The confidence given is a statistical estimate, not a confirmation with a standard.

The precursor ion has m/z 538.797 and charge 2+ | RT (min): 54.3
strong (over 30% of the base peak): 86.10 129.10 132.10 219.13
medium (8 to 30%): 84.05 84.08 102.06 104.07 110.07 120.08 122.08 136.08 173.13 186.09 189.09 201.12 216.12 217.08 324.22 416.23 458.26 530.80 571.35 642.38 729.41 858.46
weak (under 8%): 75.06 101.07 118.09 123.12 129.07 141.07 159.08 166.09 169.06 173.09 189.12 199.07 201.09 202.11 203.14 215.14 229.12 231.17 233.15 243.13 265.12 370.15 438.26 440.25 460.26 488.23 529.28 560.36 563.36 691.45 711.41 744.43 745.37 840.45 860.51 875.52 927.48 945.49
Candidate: SEKILASESI
P(correct): 99%
PTMs: none
Molecular formula: C46H81N11O18
Calculated mass: 1075.5761 Da
Matched intensity: 56%
Cleavages seen: 7 of 9
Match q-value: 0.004
Source protein: Protein ecdysoneless homolog (ECD, O95905)
Peak identities: 132.10 = y1 | 219.13 = y2 | 860.51 = y8 | 217.08 = b2 | 458.26 = b4 | 571.35 = b5 | 642.38 = b6 | 729.41 = b7 | 858.46 = b8 | 945.49 = b9 | 201.12 = y2-H2O | 488.23 = y5-H2O | 199.07 = b2-H2O | 440.25 = b4-H2O | 711.41 = b7-H2O | 840.45 = b8-H2O | 927.48 = b9-H2O | 189.09 = a2 | 141.07 = int(AS-H2O) | 159.08 = int(AS) | 84.05 = immonium E-H2O | 84.08 = immonium K-NH3 | 86.10 = immonium L/I | 102.06 = immonium E

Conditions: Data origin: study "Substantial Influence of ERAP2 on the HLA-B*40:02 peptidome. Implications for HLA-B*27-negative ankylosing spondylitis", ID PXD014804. Taxonomy: Homo sapiens. The peptides were not produced by a protease digestion step. Run on Q Exactive, fragmented with HCD.